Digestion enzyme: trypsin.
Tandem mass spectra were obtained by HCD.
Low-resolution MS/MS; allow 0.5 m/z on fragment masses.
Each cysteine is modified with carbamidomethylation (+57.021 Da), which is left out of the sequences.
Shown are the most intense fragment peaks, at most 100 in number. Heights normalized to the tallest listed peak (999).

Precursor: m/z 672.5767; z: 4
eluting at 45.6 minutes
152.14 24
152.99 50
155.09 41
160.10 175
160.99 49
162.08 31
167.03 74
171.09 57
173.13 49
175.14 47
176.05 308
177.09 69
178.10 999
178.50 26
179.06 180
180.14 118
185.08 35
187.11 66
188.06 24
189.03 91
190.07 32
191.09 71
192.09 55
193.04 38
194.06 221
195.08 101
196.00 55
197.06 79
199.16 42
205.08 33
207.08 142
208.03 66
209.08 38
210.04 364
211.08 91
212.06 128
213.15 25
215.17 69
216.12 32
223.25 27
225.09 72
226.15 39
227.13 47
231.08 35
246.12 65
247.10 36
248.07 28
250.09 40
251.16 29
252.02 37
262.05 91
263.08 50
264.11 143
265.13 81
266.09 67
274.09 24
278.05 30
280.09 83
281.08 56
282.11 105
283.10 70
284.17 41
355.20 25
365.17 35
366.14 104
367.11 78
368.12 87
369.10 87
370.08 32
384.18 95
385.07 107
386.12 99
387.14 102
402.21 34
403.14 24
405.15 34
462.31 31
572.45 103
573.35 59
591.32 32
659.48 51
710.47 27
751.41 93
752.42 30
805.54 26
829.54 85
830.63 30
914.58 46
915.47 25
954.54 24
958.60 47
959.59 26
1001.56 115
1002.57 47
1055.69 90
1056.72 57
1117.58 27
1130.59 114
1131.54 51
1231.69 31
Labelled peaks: 175.14 = y1, 572.45 = y5, 659.48 = y6, 829.54 = y8, 1055.69 = y10, 751.41 = y20+++, 710.47 = b6, 225.09 = b2-H2O, 282.11 = b3-H2O, 210.04 = b4-H2O++, 215.17 = a2, 830.63 = y8 13C, 1056.72 = y10 13C
Candidate sequences:
1. ELGHCIIHAENDDKPEGLSPSVNR (70%)
Precursor neutral mass: 2686.278 Da